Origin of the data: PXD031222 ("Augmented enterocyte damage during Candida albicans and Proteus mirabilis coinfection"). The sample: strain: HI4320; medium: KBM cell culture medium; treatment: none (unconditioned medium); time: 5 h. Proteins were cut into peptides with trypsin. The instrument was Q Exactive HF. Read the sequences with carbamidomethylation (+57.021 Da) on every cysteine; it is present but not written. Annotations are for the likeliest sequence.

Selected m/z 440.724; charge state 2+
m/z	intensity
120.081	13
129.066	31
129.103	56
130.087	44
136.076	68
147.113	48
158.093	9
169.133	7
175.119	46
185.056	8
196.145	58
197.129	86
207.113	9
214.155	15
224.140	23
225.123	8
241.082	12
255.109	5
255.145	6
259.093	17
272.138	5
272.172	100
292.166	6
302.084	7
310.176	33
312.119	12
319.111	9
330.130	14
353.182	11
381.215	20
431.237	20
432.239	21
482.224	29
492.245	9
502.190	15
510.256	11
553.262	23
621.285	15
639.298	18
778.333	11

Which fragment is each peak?
y1 = 147.113, y2 = 310.176, y3 = 381.215, y4 = 510.256, y5 = 639.298, y1-H2O = 129.103, y1-NH3 = 130.087, y2-H2O = 292.166, y4-H2O = 492.245, y5-H2O = 621.285, b2-H2O = 224.140, b2-NH3 = 225.123, b3-H2O = 353.182, b4-H2O = 482.224, b5-H2O = 553.262, a2 = 214.155, int EEA-H2O = 312.119, int EEA = 330.130, imm. Y = 136.076

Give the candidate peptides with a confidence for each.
{"QIEEAYK": "99%"}

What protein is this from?
Putrescine-binding periplasmic protein (potD, B4EYH9, Proteus mirabilis), residues 190 to 196.

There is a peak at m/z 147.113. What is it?
m/z 147.113 is assigned as y1, that is, the last residue (K), charge 1+.

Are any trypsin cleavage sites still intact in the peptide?
Missed cleavages: none.

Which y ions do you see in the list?
y1, y2, y3, y4 and y5.